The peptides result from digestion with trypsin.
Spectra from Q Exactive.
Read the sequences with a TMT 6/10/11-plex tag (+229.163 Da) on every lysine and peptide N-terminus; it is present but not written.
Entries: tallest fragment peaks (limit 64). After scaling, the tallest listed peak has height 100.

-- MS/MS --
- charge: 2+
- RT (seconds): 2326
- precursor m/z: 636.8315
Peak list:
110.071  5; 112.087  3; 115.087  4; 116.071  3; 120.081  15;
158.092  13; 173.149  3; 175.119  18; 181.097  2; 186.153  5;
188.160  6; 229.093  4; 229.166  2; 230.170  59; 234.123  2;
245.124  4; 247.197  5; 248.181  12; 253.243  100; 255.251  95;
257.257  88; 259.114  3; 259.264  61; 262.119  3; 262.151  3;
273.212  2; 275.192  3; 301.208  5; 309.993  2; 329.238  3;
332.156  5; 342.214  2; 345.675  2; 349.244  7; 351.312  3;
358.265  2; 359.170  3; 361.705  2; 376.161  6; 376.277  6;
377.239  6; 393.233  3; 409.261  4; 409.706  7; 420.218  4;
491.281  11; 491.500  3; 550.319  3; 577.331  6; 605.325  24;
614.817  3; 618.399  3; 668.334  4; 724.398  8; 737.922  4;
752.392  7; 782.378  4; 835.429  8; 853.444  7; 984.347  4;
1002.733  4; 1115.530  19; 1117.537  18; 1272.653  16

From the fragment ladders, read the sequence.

The precursor sits at m/z 636.8315 with charge 2+, so the neutral mass is 1271.648 Da.

We read the y series from the C-terminus, starting from water plus a proton (19.018):
y1 175.119: +156.101 = R
y2 262.151: +87.032 = S
y4 420.218: +158.067 = a mass that would fit A + S, or G + T
y6 668.334: +248.116 = a mass that would fit F + T
y7 782.378: +114.044 = N
From the end of the y ladder to the whole peptide (MH+): 490.28 = a mass that would fit F + N, after taking off the terminal +229.16

b series (read from the N-terminus; start 1.007, a proton):
b1 377.239: +376.232 = F with the terminal +229.16
b2 491.281: +114.042 = N
b3 605.325: +114.044 = N
b4 752.392: +147.067 = F
b5 853.444: +101.052 = T

These steps get as far as FNNFT[158.067]SR, leaving the gaps open.

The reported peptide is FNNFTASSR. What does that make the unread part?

158.067: AS, 158.069 by calculation
Peptide mass: 1271.646 Da (calculated).

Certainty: very strong
Peaks accounted for:
immonium R-NH3: 112.087
immonium F: 120.081
y1-NH3: 158.092
y1: 175.119
intact tag: 230.170
y2-NH3: 245.124
y2: 262.151
y3-NH3: 332.156
a1: 349.244
b1: 377.239
y4: 420.218
b2: 491.281
a3: 577.331
b3: 605.325
y6: 668.334
a4: 724.398
b4: 752.392
y7: 782.378
b5-H2O: 835.429
b5: 853.444
precursor: 1272.653